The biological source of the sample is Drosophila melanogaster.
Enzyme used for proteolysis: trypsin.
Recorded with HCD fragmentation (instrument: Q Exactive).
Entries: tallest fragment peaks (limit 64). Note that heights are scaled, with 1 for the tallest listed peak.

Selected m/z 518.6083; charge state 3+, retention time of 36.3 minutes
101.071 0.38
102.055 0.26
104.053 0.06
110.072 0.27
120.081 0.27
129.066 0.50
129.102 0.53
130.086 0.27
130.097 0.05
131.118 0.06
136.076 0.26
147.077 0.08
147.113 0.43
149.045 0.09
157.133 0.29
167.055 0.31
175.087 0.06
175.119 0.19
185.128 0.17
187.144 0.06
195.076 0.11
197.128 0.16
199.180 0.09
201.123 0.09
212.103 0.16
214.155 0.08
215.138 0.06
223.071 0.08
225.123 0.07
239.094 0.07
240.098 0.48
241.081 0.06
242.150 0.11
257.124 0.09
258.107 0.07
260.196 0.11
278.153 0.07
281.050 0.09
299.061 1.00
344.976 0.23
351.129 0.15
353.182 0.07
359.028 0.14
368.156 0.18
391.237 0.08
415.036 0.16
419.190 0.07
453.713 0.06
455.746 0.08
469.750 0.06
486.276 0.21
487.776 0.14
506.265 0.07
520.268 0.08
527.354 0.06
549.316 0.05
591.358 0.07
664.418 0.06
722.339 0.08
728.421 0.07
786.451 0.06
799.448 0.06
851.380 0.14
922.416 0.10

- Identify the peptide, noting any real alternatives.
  {"EQQLQQAHAM[Oxidation]LLK": "99%"}

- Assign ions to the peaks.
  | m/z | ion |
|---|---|
| 101.071 | immonium Q |
| 102.055 | a1 |
| 104.053 | immonium M |
| 110.072 | immonium H |
| 129.102 | y1-H2O |
| 130.086 | y1-NH3 |
| 147.113 | y1 |
| 187.144 | y3++ |
| 240.098 | b2-H2O |
| 241.081 | b2-NH3 |
| 258.107 | b2 |
| 260.196 | y2 |
| 368.156 | b3-H2O |
| 455.746 | y8-NH3++ |
| 527.354 | y5-CH4SO |
| 591.358 | y5 |
| 664.418 | y6-CH4SO |
| 799.448 | y7 |

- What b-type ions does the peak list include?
  b2.

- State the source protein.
  Serine/threonine-protein kinase Tao (Tao, Q0KHQ5), residues 753 to 765.

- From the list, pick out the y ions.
  y1, y2, y3, y5 and y7.